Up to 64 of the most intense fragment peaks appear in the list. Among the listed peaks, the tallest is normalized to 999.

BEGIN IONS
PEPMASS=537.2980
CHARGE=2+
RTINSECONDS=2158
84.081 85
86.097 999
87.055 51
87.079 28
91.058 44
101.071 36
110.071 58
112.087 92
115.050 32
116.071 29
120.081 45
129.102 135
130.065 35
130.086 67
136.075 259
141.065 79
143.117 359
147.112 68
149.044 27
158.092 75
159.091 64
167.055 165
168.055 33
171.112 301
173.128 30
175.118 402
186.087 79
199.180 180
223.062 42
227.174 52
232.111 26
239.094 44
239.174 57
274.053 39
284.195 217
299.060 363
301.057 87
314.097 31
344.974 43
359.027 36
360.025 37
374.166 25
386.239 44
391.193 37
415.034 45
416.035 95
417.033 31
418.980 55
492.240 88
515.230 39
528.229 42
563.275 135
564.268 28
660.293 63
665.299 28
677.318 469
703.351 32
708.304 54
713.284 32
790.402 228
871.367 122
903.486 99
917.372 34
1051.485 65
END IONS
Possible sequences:
- GILINATSER (confidence 99%)
Theoretical neutral mass: 1072.5877 Da | Mass error: -5.8 ppm | Share of listed intensity explained: 58% | Bonds covered: 7 of 9 | Protein's organism: Nitrospira moscoviensis
Explained peaks: 86.097 -> imm(L/I); 87.055 -> imm(N); 112.087 -> imm(R-NH3); 143.117 -> a2; 158.092 -> y1-NH3; 171.112 -> b2; 175.118 -> y1; 186.087 -> int NA; 199.180 -> int IL-CO; 227.174 -> int IL; 284.195 -> b3; 374.166 -> y3-NH3; 391.193 -> y3; 492.240 -> y4; 563.275 -> y5; 660.293 -> y6-NH3; 677.318 -> y6; 790.402 -> y7; 903.486 -> y8

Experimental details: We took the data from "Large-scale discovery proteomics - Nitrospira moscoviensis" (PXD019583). Origin (species): Nitrospira moscoviensis. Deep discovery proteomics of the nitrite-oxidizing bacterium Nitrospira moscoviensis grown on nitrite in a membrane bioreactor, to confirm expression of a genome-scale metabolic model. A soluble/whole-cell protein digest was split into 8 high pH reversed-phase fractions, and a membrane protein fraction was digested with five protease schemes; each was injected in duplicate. Sample conditions: run type: fraction series; strain: M-1; genome: NZ_CP011801.1; material: cells; medium: NOB mineral salts medium with nitrite; setting: membrane bioreactor, steady state; extract: soluble protein fraction, high pH reversed-phase fractionated; fraction: high pH fraction 3. Protease used: trypsin. Analysis was carried out on Q Exactive.